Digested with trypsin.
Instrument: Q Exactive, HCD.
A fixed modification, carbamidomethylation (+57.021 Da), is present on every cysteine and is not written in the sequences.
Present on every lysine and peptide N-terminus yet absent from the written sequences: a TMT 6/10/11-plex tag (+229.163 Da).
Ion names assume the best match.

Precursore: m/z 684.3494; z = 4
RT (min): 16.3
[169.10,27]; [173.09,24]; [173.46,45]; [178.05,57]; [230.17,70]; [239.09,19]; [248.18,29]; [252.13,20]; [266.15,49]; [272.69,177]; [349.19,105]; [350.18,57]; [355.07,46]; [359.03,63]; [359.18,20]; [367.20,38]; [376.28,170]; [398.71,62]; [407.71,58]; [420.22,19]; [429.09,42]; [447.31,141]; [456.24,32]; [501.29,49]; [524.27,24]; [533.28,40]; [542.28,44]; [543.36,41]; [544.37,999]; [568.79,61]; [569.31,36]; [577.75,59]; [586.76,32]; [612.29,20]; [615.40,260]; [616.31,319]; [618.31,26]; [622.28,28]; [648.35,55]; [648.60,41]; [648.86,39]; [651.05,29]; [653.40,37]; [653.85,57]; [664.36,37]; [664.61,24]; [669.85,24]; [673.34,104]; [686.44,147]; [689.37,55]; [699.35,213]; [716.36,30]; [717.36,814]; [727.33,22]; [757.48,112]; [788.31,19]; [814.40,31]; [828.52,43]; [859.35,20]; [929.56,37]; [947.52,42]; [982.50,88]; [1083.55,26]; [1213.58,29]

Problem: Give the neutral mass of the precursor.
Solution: Evaluating 4 × (m/z − 1.00728) gives 2733.368 Da.

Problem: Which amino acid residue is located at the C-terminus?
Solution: It is lysine (K).

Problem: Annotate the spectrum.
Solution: internal-PA 169.10, internal-AT 173.09, intact tag 230.17, internal-PPA 266.15, y3(2+) 272.69, internal-TPPA 367.20, y1 376.28, y2 447.31, b3 501.29, y3 544.37, y4 615.40, b4 616.31, y5 686.44, a5 689.37, b5-H2O 699.35, b5 717.36, y6 757.48, y7 828.52, y8 929.56, b8 982.50, b9 1083.55

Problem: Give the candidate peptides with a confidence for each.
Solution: {"AAEDTPPATASSDSSSTTAAAAPAK": 0.99}

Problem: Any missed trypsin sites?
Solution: It has none.

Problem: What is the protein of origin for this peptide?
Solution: Photosystem I reaction center subunit IV B, chloroplastic (PSAE2, Q9S714), residues 47 to 71 (shared; other genes: 2).

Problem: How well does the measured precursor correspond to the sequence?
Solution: Since the calculated m/z is 684.3500, the error works out to -0.9 ppm.

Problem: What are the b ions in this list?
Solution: b3, b4, b5, b8 and b9.